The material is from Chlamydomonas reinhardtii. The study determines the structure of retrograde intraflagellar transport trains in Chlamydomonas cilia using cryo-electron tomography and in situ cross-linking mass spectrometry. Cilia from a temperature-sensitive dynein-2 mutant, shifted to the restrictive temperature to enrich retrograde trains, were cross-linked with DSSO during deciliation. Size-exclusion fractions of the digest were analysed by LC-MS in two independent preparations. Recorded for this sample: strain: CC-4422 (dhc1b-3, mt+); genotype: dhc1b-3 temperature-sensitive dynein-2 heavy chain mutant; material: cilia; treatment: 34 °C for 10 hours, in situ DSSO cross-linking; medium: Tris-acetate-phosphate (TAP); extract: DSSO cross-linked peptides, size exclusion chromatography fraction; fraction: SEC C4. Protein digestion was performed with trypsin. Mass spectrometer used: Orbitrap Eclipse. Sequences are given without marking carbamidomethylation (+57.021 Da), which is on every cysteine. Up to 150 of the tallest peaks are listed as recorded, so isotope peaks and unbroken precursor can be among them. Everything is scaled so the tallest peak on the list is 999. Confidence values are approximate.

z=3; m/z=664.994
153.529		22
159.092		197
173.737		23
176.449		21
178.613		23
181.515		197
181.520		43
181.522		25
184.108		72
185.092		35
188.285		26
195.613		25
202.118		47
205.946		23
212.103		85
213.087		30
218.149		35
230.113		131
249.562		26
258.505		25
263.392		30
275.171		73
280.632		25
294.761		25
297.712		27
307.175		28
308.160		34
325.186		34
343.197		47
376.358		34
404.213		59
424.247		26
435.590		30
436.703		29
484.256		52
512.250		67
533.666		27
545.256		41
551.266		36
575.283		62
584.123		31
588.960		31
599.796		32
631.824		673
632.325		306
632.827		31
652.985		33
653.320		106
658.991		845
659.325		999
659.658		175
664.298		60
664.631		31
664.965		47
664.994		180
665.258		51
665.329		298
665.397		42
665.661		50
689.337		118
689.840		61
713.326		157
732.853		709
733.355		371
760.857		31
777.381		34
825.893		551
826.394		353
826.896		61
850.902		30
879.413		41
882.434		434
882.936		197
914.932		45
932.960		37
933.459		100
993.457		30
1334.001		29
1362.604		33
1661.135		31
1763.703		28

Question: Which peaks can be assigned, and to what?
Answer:
218.149 → y2
275.171 → y3
404.213 → y4
777.381 → y7
993.457 → y9
575.283 → y10²⁺
631.824 → y11²⁺
689.337 → y12²⁺
732.853 → y13²⁺
825.893 → y14²⁺
882.434 → y15²⁺
932.960 → y16²⁺
230.113 → b2
343.197 → b3
212.103 → b2-H2O
213.087 → b2-NH3
325.186 → b3-H2O
512.250 → b4-NH3
713.326 → b6-H2O
599.796 → b10-H2O²⁺
850.902 → b14-H2O²⁺
879.413 → b15-H2O²⁺
914.932 → b16-H2O²⁺
202.118 → a2
658.991 → precursor-H2O³⁺
664.994 → precursor³⁺
159.092 → imm W
632.325 → y11²⁺ M+1
632.827 → y11²⁺ M+2
659.325 → precursor-H2O³⁺ M+1
659.658 → precursor-H2O³⁺ M+2
665.329 → precursor³⁺ M+1
665.661 → precursor³⁺ M+2
689.840 → y12²⁺ M+1
733.355 → y13²⁺ M+1
826.394 → y14²⁺ M+1
826.896 → y14²⁺ M+2
882.936 → y15²⁺ M+1

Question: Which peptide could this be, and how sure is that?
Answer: QTLWSDIRTDIMEEGAK
Confidence: 99%

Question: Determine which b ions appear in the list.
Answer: b2 and b3.

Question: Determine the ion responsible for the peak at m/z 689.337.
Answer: m/z 689.337 is identified as y12²⁺, representing the last 12 residues (DIRTDIMEEGAK), charge 2+.